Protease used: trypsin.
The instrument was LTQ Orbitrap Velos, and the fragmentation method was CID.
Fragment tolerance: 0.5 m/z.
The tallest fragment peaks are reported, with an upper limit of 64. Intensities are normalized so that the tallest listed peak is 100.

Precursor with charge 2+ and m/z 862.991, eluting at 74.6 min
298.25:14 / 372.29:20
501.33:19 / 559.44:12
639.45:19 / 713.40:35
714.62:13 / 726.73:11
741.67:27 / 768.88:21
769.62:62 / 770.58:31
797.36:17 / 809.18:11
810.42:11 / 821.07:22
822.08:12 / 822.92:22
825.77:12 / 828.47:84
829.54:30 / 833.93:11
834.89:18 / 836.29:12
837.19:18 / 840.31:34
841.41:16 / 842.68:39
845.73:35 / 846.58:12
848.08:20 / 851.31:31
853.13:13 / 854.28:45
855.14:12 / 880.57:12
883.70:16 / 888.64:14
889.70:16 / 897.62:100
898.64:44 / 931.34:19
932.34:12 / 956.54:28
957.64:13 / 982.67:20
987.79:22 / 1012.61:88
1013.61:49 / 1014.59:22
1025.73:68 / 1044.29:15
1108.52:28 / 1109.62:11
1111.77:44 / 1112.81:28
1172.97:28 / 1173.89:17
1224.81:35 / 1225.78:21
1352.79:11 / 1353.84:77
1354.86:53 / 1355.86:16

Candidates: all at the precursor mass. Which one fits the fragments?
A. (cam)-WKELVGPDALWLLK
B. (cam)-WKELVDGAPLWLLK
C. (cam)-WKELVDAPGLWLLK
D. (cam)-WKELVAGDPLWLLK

B

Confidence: high
Peaks accounted for:
897.62  y_8
1012.61  y_9
828.47  b_6
1353.84  y_12
769.62  y_6
1354.86  y_12 isotope
1013.61  y_9 isotope
854.28  precursor-H2O^2
1111.77  y_10
898.64  y_8 isotope
1224.81  y_11
713.40  b_5
770.58  y_6 isotope
829.54  b_6 isotope
956.54  b_8
1112.81  y_10 isotope
741.67  y_13^2
1225.78  y_11 isotope
372.29  b_2
501.33  b_3
957.64  b_8 isotope
559.44  y_4
880.57  y_8-NH3
1352.79  b_11